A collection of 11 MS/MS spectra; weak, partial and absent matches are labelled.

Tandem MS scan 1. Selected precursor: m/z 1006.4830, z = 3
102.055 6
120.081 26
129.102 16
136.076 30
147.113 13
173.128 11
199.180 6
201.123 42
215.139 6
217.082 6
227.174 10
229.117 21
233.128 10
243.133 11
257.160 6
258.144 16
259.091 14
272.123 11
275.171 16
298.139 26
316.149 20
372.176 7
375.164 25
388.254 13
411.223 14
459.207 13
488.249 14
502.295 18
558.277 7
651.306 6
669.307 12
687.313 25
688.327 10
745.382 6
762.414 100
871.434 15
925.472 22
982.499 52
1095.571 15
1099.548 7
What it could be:
#1 DLSLEEIALDDFGASSEELGYPYNLQK selected as M+1 - very high
Formula: C134H202N30O49
Fragment matches:
m/z 762.414: y6
m/z 982.499: y8
m/z 201.123: a2
m/z 136.076: Y immonium
m/z 298.139: b3-18
m/z 120.081: F immonium
m/z 687.313: b6
m/z 375.164: internal PYN
m/z 925.472: y7
m/z 229.117: b2
m/z 316.149: b3
m/z 502.295: y4
m/z 258.144: y2-17
m/z 129.102: y1-18
m/z 275.171: y2
m/z 871.434: b8
m/z 1095.571: y9
m/z 411.223: b4-18
m/z 259.091: internal EE
m/z 488.249: internal PYNL
m/z 388.254: y3
m/z 459.207: internal SLEE
m/z 147.113: y1
m/z 669.307: b6-18
m/z 243.133: internal LE
m/z 558.277: b5
m/z 1099.548: b10
m/z 372.176: internal LEE
m/z 257.160: y2-18
m/z 102.055: E immonium
m/z 215.139: internal LE-28
m/z 217.082: internal SE
m/z 745.382: y6-17

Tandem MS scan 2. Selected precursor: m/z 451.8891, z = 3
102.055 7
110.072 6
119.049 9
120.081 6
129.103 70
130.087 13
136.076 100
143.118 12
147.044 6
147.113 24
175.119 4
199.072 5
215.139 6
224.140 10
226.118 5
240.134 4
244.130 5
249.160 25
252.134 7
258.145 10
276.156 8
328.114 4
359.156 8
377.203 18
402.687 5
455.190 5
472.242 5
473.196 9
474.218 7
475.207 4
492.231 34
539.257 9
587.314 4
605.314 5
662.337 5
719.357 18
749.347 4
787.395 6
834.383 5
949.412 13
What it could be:
#1 YIKDN[+0.9840]GGIDTEK - very high
Formula: C58H92N14O23
Fragment matches:
m/z 136.076: Y immonium
m/z 129.103: y1-18
m/z 492.231: y4
m/z 249.160: a2
m/z 147.113: y1
m/z 377.203: y3
m/z 719.357: y7
m/z 130.087: y1-17
m/z 949.412: y9
m/z 258.145: y2-18
m/z 539.257: y10(2+)
m/z 276.156: y2
m/z 359.156: internal KDN[+0.9840]
m/z 474.218: y4-18
m/z 102.055: E immonium
m/z 834.383: y8
m/z 605.314: y5
m/z 244.130: internal KD
m/z 472.242: internal IKDN[+0.9840]
m/z 662.337: y6
m/z 749.347: b7
m/z 475.207: y9(2+)

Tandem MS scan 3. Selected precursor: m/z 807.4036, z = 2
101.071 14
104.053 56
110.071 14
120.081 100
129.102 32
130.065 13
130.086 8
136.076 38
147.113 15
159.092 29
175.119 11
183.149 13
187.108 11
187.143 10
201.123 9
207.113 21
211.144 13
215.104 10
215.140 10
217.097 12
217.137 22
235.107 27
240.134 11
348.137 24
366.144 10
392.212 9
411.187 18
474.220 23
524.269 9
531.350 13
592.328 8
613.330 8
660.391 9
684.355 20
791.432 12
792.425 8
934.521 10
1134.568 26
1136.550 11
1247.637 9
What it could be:
#1 FSMIDDIMEGTLLK selected as M+1 - very high
Formula: C71H117N15O23S2
Fragment matches:
m/z 120.081: F immonium
m/z 104.053: M immonium
m/z 129.102: y1-18
m/z 235.107: b2
m/z 1134.568: y10
m/z 348.137: b3-18
m/z 207.113: a2
m/z 147.113: y1
m/z 531.350: y5
m/z 791.432: y7
m/z 217.097: b2-18
m/z 366.144: b3
m/z 215.140: internal TL
m/z 187.143: internal TL-28
m/z 660.391: y6
m/z 130.086: y1-17

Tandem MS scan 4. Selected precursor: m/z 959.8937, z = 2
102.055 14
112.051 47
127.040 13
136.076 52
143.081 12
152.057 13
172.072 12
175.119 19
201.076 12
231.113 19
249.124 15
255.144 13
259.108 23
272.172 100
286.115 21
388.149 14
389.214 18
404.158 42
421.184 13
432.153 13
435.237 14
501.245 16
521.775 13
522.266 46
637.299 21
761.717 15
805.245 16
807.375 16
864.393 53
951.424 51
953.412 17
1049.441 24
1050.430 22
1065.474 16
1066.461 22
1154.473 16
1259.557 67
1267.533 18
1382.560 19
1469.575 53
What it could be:
#1 GGGNYSNNSN[+0.9840]SGGNNSYPR selected as M+2 - low
#2 GGGNYSNN[+0.9840]SNSGGNNSYPR selected as M+2 - low
Fragment matches (first sequence):
m/z 272.172: y2
m/z 864.393: y8
m/z 136.076: Y immonium
m/z 951.424: y9
m/z 522.266: y4
m/z 1049.441: y10-17
m/z 1066.461: y10
m/z 286.115: b4
m/z 175.119: y1
m/z 1267.533: y12
m/z 807.375: y7
m/z 435.237: y3
m/z 432.153: b5-17
m/z 255.144: y2-17
m/z 172.072: b3

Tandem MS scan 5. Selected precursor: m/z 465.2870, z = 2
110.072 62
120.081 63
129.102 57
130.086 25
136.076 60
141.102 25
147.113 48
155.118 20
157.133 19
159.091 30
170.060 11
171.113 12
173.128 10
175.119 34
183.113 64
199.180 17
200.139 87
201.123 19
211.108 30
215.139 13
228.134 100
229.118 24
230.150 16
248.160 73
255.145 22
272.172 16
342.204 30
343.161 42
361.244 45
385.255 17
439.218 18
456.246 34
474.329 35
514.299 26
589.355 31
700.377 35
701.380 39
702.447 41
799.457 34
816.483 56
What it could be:
#1 INLDILTK - very high
Formula: C42H76N10O13; Peptide ends: one end was not made by the enzyme
Fragment matches:
m/z 228.134: b2
m/z 200.139: a2
m/z 248.160: y2
m/z 129.102: y1-18
m/z 816.483: y7
m/z 147.113: y1
m/z 361.244: y3
m/z 343.161: internal NLD
m/z 474.329: y4
m/z 456.246: b4
m/z 799.457: y7-17
m/z 589.355: y5
m/z 211.108: b2-17
m/z 342.204: internal LDI
m/z 130.086: y1-17
m/z 229.118: internal LD
m/z 201.123: internal LD-28
m/z 439.218: b4-17
m/z 230.150: y2-18
m/z 215.139: internal LT

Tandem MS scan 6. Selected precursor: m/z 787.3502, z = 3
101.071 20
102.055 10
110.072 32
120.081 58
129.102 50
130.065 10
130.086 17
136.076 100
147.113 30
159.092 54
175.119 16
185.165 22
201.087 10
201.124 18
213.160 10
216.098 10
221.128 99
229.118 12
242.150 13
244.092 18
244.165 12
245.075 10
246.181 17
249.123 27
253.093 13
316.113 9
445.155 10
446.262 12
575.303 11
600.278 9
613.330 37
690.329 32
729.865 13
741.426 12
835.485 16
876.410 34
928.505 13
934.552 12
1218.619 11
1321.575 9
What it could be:
#1 TFFSIHDVDSN[+0.9840]GYWDEAEVK - high
Formula: C107H146N24O37
Fragment matches:
m/z 136.076: Y immonium
m/z 221.128: a2
m/z 120.081: F immonium
m/z 159.092: W immonium
m/z 129.102: y1-18
m/z 876.410: y7
m/z 110.072: H immonium
m/z 690.329: y6
m/z 147.113: y1
m/z 249.123: b2
m/z 201.124: internal SI
m/z 246.181: y2
m/z 130.086: y1-17
m/z 253.093: internal HD
m/z 446.262: y4
m/z 229.118: internal EV
m/z 575.303: y5
m/z 201.087: internal EA
m/z 445.155: internal DEAE
m/z 102.055: E immonium
m/z 245.075: internal DE
m/z 316.113: internal DEA
m/z 1321.575: b12

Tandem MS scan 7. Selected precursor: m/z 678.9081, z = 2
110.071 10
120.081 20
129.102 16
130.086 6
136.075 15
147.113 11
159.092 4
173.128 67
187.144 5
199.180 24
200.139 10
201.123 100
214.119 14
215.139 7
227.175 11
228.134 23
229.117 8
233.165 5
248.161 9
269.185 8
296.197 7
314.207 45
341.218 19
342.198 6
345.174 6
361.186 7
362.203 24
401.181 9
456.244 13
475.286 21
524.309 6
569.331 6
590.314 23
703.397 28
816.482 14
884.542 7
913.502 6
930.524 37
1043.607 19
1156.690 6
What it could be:
#1 SLLINLLDINTK - very high
Formula: C61H109N15O19; Peptide ends: one end was not made by the enzyme
Fragment matches:
m/z 201.123: b2
m/z 173.128: a2
m/z 314.207: b3
m/z 930.524: y8
m/z 703.397: y6
m/z 362.203: y3
m/z 199.180: internal LL-28
m/z 228.134: internal IN
m/z 590.314: y5
m/z 475.286: y4
m/z 1043.607: y9
m/z 341.218: internal LIN
m/z 129.102: y1-18
m/z 816.482: y7
m/z 456.244: internal NLLD
m/z 227.175: internal LL
m/z 147.113: y1
m/z 200.139: internal IN-28
m/z 248.161: y2
m/z 229.117: internal LD
m/z 296.197: b3-18
m/z 345.174: y3-17
m/z 913.502: y8-17
m/z 130.086: y1-17
m/z 524.309: b5-17
m/z 1156.690: y10

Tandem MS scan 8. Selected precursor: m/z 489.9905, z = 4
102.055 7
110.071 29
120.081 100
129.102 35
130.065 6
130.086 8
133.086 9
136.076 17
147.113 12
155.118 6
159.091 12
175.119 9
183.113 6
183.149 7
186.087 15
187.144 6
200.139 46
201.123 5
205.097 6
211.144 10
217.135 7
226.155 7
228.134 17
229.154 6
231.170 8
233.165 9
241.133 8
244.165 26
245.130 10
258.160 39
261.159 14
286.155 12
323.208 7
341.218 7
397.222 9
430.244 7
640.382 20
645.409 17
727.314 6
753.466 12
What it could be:
#1 FN[+0.9840]EHLDTLTEHFDIPK - very low
#2 FNEHLDTLTEHFDIPK selected as M+1 - very low
Fragment matches (first sequence):
m/z 120.081: F immonium
m/z 129.102: y1-18
m/z 110.071: H immonium
m/z 244.165: y2
m/z 147.113: y1
m/z 130.086: y1-17
m/z 226.155: y2-18
m/z 102.055: E immonium

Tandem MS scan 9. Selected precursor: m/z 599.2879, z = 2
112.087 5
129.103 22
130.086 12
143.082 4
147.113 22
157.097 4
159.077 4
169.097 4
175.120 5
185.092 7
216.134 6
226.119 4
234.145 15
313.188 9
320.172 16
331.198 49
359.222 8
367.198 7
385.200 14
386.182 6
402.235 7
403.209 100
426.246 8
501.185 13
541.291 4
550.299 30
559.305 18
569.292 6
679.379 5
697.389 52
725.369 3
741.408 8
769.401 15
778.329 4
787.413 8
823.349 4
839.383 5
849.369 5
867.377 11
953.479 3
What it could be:
#1 RYT[+79.9663]PPTAPSK - very high
Formula: C50H81N14O18P
Fragment matches:
m/z 403.209: b3-98
m/z 697.389: y7
m/z 331.198: y3
m/z 550.299: parent-98(2+)
m/z 129.103: y1-18
m/z 147.113: y1
m/z 320.172: b2
m/z 234.145: y2
m/z 769.401: b7-98
m/z 385.200: b7-98(2+)
m/z 501.185: b3
m/z 130.086: y1-17
m/z 867.377: b7
m/z 313.188: y3-18
m/z 367.198: internal PPTA
m/z 185.092: internal PS
m/z 402.235: y4
m/z 216.134: y2-18
m/z 112.087: R-17 immonium
m/z 849.369: b7-18
m/z 679.379: y7-18
m/z 839.383: a7
m/z 157.097: internal PS-28
m/z 778.329: b6-18
m/z 169.097: internal AP
m/z 953.479: b9-98

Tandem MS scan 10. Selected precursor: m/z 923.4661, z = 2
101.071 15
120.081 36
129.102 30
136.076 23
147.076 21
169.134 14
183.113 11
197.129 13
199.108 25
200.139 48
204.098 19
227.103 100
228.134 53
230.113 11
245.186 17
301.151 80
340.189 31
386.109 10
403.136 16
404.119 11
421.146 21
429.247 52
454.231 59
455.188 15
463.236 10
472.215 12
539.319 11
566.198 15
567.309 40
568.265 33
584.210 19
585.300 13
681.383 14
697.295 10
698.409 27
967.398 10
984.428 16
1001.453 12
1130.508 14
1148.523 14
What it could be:
#1 QTQNITEEGFPEINLL - high
Formula: C81H128N20O29; Peptide ends: one end was not made by the enzyme
Fragment matches:
m/z 454.231: internal PEIN
m/z 120.081: F immonium
m/z 340.189: internal PEI
m/z 698.409: y6
m/z 245.186: y2
m/z 984.428: b9-17
m/z 455.188: b4-17
m/z 101.071: a1
m/z 1148.523: b10
m/z 681.383: y6-17
m/z 1130.508: b10-18
m/z 585.300: b5
m/z 472.215: b4
m/z 1001.453: b9
m/z 230.113: b2

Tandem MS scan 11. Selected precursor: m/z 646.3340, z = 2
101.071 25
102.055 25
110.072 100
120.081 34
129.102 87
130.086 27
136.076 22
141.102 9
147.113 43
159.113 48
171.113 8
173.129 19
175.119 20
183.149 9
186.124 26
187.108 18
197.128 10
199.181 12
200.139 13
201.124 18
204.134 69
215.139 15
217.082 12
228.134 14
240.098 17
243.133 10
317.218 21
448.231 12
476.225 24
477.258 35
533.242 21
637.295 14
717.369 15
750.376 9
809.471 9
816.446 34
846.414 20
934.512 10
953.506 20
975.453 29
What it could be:
#1 AN[-17.0265]AVHGLAEEIGK - moderate
Fragment matches:
m/z 110.072: H immonium
m/z 129.102: y1-18
m/z 204.134: y2
m/z 147.113: y1
m/z 477.258: y9(2+)
m/z 816.446: y8
m/z 975.453: b10
m/z 130.086: y1-17
m/z 186.124: y2-18
m/z 102.055: E immonium
m/z 476.225: b5
m/z 533.242: b6
m/z 317.218: y3
m/z 846.414: b9
m/z 953.506: y9
m/z 187.108: y2-17
m/z 240.098: b3
m/z 215.139: internal EI-28
m/z 717.369: b8
m/z 448.231: a5
m/z 243.133: internal EI
m/z 171.113: internal AV

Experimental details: Biological source: Drosophila melanogaster. Enzyme used for proteolysis: trypsin. Fragmentation was carried out by HCD, with Q Exactive as the instrument.